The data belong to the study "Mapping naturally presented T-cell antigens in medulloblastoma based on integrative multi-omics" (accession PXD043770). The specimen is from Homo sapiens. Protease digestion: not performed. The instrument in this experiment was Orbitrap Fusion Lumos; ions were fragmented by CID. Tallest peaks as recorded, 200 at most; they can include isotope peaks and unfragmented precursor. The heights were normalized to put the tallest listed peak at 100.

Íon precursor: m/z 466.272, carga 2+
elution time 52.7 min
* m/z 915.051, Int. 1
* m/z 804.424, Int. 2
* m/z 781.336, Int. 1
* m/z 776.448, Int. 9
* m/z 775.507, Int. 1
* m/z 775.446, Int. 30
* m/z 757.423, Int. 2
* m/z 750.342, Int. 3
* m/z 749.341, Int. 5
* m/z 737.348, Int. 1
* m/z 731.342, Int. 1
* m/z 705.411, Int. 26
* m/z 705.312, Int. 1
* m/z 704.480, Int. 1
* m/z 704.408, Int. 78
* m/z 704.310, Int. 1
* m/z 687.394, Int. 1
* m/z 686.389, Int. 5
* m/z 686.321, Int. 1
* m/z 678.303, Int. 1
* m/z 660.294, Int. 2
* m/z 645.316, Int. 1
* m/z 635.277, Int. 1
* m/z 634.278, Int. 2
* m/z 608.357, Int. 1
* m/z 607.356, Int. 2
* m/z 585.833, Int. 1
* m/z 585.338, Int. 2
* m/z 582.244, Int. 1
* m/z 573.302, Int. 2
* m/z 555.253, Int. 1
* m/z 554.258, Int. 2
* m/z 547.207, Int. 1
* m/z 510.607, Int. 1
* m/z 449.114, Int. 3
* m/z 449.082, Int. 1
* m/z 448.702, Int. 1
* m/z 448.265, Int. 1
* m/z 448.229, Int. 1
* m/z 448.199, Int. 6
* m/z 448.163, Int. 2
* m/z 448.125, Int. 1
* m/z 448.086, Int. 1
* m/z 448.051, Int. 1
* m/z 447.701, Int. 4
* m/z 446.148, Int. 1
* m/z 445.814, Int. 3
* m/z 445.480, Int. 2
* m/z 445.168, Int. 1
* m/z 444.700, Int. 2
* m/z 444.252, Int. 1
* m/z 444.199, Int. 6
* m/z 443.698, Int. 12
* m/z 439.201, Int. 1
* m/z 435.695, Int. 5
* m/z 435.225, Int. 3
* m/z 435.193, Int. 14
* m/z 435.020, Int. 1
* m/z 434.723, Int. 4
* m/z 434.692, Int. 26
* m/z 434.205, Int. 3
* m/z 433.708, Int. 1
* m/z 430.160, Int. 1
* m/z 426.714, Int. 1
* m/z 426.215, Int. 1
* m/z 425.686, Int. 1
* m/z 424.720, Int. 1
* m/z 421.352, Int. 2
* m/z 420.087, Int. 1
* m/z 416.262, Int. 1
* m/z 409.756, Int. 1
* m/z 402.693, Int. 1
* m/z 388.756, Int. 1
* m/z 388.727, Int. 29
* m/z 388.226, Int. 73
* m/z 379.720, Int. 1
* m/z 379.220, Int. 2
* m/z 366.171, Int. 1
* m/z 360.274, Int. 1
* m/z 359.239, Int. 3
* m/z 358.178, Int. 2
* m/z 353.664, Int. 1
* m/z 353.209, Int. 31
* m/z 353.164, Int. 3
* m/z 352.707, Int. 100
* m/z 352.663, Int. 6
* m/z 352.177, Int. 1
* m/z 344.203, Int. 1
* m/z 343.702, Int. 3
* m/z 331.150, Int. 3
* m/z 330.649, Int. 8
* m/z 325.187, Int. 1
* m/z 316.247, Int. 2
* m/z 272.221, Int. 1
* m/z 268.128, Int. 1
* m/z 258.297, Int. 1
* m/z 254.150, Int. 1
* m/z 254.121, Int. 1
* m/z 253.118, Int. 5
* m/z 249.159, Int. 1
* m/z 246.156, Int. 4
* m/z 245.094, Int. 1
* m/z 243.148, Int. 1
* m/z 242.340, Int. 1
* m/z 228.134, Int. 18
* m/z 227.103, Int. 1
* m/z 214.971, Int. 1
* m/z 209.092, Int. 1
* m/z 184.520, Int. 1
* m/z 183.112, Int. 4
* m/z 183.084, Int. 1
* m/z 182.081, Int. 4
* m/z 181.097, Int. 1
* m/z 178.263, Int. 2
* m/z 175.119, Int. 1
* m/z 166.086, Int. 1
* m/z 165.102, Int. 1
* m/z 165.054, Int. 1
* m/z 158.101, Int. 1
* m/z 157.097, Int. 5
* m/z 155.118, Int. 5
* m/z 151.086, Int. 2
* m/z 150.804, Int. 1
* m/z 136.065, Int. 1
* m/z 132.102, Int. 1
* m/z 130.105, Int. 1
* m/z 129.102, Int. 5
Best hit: GVAPFTIAR [99%]
Mods: none; Theoretical neutral mass: 930.5287 Da; Share of listed intensity explained: 69%; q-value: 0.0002; From protein: Collagen alpha-3(VI) chain (COL6A3, P12111); Protein's organism: Homo sapiens; Residues the ladder does not order: G1-V2, F5-T6
Fragment ions: 129.102 a2, 130.105 a2 isotope, 157.097 b2, 158.101 b2 isotope, 175.119 y1, 228.134 b3, 246.156 y2, 325.187 b4, 343.702 y6-H2O^2, 344.203 y6-H2O^2 isotope, 352.707 y6^2, 353.209 y6^2 isotope, 359.239 y3, 379.220 y7-H2O^2, 379.720 y7-H2O^2 isotope, 388.226 y7^2, 388.727 y7^2 isotope, 573.302 b6, 607.356 y5, 608.357 y5 isotope, 686.389 b7, 687.394 b7 isotope, 704.408 y6, 705.411 y6 isotope, 757.423 b8, 775.446 y7, 776.448 y7 isotope